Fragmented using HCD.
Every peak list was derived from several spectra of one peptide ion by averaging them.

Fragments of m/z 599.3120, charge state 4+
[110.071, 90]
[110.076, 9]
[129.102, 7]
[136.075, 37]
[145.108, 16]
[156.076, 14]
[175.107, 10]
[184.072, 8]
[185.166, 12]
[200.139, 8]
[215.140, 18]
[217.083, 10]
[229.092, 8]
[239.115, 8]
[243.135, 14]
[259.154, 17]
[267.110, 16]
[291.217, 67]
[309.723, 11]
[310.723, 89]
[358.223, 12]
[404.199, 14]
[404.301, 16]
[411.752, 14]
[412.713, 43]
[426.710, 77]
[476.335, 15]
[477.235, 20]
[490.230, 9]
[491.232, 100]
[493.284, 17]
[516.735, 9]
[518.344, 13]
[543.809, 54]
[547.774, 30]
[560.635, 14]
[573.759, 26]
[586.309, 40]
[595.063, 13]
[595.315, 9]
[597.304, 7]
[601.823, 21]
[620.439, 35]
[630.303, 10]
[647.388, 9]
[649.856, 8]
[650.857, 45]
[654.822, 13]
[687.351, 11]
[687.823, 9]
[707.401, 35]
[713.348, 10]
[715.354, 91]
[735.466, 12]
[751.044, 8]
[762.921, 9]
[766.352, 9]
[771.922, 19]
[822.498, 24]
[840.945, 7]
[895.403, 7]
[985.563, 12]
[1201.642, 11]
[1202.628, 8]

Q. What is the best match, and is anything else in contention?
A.
1. (itraq4)-NVNNEHELVDTYSDGK(itraq4)K(itraq4), 0.99

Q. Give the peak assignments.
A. 110.07 imm. H; 136.08 imm. Y; 145.11 tag ion; 215.14 EL-28 internal; 217.08 DT internal; 229.09 NN internal; 239.12 EH-28 internal; 243.14 EL internal; 259.15 b1; 267.11 EH internal; 291.22 y1; 310.72 y3^2; 358.22 b2; 411.75 y5^2; 426.71 b6^2; 491.23 b7^2; 493.28 y6^2; 543.81 y7^2; 547.77 b8^2; 560.64 y12^3; 586.31 b4; 595.06 precursor-17^4; 595.32 precursor-17^4 iso1; 597.30 b9^2; 620.44 y3; 650.86 y9^2; 654.82 b10^2; 687.35 a5; 707.40 y10^2; 715.35 b5; 735.47 y4; 762.92 y11-18^2; 771.92 y11^2; 822.50 y5; 985.56 y6; 1201.64 y8; 1202.63 y8 iso1

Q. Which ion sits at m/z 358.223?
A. m/z: 358.223 | Ion: b2 | Description: the first 2 residues (NV), charge 1+

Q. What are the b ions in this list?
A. b1, b2, b4, b5, b6, b7, b8, b9 and b10.